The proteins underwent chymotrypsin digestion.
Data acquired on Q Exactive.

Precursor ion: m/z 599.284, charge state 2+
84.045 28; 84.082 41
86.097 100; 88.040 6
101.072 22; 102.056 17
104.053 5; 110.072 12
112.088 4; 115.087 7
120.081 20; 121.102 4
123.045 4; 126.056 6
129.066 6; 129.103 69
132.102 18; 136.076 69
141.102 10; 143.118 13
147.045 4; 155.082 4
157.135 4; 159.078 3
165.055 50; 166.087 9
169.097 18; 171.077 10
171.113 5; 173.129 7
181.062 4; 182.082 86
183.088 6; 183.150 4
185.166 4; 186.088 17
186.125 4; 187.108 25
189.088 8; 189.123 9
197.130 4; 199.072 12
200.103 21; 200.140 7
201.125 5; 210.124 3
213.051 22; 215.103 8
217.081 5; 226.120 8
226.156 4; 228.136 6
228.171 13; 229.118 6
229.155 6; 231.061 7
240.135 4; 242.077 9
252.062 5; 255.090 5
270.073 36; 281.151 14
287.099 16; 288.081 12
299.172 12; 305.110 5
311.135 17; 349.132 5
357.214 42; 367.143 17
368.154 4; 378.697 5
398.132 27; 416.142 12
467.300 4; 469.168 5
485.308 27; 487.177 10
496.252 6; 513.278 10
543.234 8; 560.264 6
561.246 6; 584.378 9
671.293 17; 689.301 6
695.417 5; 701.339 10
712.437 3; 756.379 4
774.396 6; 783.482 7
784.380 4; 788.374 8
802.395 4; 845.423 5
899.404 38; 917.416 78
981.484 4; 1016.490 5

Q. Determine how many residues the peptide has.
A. Its length is 10 residues.

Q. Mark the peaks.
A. y1 +Y (182.082); y2 +V (281.151); y8 (981.484); b2 +ES (217.081); b5 +GMR (561.246); b6 +Q (689.301); b7 +I (802.395); b8 +D (917.416); b9 +V (1016.490); b2-H2O (199.072); b5-H2O (543.234); b6-H2O (671.293); b7-H2O (784.380); b8-H2O (899.404); a1 (102.056); a2 (189.088); a7 (774.396); internal-RQID (513.278); imm(E-H2O) (84.045); imm(L/I) (86.097); imm(D) (88.040); imm(Q) (101.072); imm(M) (104.053); imm(R-NH3) (112.088); imm(Y) (136.076)

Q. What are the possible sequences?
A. {"ESGMRQIDVY": "99%"}

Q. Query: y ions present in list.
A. y1, y2 and y8.